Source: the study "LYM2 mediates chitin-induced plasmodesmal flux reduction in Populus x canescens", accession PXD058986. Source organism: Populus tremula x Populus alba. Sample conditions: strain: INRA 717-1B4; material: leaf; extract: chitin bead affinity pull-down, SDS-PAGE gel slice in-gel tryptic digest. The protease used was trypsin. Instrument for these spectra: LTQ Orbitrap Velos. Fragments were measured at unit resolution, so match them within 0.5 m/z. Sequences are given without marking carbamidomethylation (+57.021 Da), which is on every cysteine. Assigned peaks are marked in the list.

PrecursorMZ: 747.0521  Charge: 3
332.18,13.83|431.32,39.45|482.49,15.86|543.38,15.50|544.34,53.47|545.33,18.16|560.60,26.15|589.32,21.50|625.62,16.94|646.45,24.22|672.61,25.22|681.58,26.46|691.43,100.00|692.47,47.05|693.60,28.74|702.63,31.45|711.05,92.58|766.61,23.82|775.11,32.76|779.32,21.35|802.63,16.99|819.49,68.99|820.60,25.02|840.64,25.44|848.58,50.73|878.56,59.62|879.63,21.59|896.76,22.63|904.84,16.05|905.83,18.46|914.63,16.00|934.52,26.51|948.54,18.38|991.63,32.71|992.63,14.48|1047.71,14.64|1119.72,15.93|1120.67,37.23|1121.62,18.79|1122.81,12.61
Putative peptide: unidentified